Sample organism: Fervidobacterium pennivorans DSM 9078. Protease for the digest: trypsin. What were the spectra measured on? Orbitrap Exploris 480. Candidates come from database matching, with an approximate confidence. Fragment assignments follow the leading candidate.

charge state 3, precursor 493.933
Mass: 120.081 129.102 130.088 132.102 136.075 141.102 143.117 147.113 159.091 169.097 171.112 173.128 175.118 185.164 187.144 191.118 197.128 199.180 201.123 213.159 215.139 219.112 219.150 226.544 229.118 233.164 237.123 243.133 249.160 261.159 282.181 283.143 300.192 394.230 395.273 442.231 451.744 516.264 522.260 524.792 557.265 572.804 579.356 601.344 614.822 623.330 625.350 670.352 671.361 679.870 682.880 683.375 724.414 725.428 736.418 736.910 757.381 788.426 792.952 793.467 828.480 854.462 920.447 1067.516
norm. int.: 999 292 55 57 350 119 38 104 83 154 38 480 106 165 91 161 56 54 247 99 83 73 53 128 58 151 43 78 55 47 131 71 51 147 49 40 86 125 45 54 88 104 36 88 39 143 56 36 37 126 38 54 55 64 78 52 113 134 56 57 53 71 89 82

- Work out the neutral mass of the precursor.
  First m/z − 1.00728, then × 3: 1478.777 Da.

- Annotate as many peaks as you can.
  147.113 = y1+, 557.265 = y5+, 670.352 = y6+, 757.381 = y7+, 920.447 = y8+, 1067.516 = y9+, 201.123 = b2+, 300.192 = b3+, 129.102 = y1-H2O+, 130.088 = y1-NH3+, 282.181 = b3-H2O+, 173.128 = a2+, 185.164 = int(IV-CO), 213.159 = int(IV), 229.118 = int(LD), 233.164 = int(IF-CO), 261.159 = int(IF), 120.081 = F immonium, 136.075 = Y immonium

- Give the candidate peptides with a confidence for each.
  SIVIFYSLDGHTK (99%)

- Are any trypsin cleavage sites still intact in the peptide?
  No missed sites.

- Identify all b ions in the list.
  b2 and b3.

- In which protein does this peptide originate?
  NADPH-dependent FMN reductase (Ferpe_0622, H9UB58), residues 3 to 15.

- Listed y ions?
  y1, y5, y6, y7, y8 and y9.